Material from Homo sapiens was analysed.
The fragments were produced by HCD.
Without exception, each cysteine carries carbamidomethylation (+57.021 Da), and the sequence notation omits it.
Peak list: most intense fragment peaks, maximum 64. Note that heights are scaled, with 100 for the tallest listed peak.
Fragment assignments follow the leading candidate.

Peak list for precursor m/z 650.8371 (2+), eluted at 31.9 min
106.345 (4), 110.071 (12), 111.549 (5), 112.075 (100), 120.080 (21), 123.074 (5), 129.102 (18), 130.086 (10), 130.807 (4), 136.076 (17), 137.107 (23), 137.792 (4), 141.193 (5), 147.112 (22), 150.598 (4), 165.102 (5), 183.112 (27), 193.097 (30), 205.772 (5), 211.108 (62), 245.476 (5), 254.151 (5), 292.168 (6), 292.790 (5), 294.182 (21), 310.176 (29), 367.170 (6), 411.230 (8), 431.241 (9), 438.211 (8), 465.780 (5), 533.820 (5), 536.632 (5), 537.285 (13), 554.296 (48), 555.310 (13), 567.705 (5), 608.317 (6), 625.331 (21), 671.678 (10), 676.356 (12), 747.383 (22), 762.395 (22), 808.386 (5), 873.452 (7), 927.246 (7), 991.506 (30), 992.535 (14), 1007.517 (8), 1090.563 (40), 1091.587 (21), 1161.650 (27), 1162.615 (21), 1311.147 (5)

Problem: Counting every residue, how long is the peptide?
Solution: Residue count: 11.

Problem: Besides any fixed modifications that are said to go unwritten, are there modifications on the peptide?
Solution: Yes; acetylation on the N-terminus.

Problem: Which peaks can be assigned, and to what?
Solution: 112.075 = a1+, 211.108 = b2+, 554.296 = y4+, 1090.563 = y9+, 991.506 = y8+, 193.097 = b2-H2O+, 310.176 = b3+, 183.112 = a2+, 762.395 = y6+, 147.112 = y1+, 747.383 = b7+, 294.182 = y2+, 120.080 = imm F, 625.331 = y5+, 129.102 = y1-H2O+, 136.076 = imm Y, 110.071 = imm H, 130.086 = y1-NH3+, 411.230 = b4+, 438.211 = internal TQHA, 367.170 = internal TQH, 608.317 = y5-NH3+, 292.168 = b3-H2O+

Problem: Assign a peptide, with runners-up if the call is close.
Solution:
#1 (+42.01)-PAVTQHAPYFK	0.99

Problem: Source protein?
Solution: Thioredoxin-dependent peroxide reductase, mitochondrial (PRDX3, P30048), residues 63 to 73.

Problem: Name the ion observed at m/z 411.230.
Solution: mz=411.230; ion=b4+; description=the first 4 residues (PAVT), charge 1+

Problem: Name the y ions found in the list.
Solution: y1, y2, y4, y5, y6, y8 and y9.